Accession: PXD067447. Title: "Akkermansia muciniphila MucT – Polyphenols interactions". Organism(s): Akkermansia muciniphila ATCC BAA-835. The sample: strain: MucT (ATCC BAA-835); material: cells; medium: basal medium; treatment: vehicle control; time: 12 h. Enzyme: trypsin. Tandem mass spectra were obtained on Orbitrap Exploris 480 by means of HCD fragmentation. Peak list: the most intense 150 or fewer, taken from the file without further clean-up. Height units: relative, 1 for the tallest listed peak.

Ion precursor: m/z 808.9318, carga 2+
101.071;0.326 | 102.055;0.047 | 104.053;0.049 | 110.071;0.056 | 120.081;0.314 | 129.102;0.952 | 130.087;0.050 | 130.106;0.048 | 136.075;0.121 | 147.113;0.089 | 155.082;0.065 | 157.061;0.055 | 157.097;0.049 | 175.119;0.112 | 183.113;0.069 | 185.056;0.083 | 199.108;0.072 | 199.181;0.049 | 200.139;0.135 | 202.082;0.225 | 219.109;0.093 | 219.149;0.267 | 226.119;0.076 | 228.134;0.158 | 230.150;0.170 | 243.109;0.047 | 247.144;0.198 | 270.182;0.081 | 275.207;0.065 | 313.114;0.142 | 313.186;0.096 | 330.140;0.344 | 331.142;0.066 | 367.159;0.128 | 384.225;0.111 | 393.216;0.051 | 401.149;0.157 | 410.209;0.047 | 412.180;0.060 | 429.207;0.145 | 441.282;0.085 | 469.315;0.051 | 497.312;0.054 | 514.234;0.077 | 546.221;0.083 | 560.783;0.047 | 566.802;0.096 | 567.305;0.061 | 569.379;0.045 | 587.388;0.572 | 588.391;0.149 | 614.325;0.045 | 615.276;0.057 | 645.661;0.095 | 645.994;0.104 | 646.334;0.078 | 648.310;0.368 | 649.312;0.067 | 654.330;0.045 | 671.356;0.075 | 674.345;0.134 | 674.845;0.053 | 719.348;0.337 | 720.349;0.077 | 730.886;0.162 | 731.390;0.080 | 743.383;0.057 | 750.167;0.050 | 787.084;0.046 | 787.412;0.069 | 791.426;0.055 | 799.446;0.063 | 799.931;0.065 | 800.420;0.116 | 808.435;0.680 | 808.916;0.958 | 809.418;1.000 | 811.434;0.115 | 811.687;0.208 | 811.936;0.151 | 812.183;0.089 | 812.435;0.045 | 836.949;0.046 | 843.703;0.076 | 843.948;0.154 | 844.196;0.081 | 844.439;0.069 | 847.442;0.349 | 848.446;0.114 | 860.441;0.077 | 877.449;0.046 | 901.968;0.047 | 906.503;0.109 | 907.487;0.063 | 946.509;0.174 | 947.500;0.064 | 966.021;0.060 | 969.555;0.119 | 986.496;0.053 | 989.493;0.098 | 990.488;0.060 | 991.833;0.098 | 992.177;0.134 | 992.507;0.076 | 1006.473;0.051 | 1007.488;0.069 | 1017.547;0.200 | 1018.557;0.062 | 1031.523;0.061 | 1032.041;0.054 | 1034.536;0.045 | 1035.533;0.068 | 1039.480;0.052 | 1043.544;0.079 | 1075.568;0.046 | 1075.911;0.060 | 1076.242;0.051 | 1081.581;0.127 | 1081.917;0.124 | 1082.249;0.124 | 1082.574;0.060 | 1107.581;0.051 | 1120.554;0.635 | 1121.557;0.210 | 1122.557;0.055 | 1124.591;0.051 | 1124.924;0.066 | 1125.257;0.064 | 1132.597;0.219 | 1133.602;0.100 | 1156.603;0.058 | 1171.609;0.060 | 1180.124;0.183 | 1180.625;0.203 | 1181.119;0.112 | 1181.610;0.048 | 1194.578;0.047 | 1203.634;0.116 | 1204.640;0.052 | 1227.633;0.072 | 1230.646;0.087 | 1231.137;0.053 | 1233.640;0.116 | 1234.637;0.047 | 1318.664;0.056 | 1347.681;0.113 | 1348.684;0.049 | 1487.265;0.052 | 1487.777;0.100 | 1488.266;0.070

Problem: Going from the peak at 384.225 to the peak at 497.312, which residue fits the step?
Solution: The gap comes to 113.087. The residue that fits is leucine or isoleucine (L/I), residue mass 113.084.

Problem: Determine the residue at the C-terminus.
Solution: R (arginine).

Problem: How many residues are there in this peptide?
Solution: 16 amino acid residues.

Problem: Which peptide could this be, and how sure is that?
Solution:
* GVLNICAVKAPGFGDR: confident, 99%

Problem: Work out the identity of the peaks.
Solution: F immonium at 120.081 | a_2 at 129.102 | a_2 isotope at 130.106 | b_2 at 157.097 | y_1 at 175.119 | internal-APG at 226.119 | b_3 at 270.182 | y_3-NH3 at 330.140 | internal-NIC at 331.142 | b_4 at 384.225 | a_5 at 469.315 | b_5 at 497.312 | y_11++ at 560.783 | y_6 at 648.310 | y_6 isotope at 649.312 | b_7-NH3 at 654.330 | b_7 at 671.356 | y_13++ at 674.345 | y_13++ isotope at 674.845 | y_7 at 719.348 | y_7 isotope at 720.349 | y_14++ at 730.886 | y_14++ isotope at 731.390 | prec-H2O++ at 799.931 | prec-NH3++ at 800.420 | y_8 at 847.442 | y_8 isotope at 848.446 | y_9 at 946.509 | b_10 at 969.555 | y_10 at 1017.547 | y_10 isotope at 1018.557 | y_11 at 1120.554 | y_11 isotope at 1121.557 | y_11 2nd isotope at 1122.557 | y_12 at 1233.640 | y_12 isotope at 1234.637 | y_13 at 1347.681 | y_13 isotope at 1348.684

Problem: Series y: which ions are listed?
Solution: y1, y6, y7, y8, y9, y10, y11, y12, y13 and y14.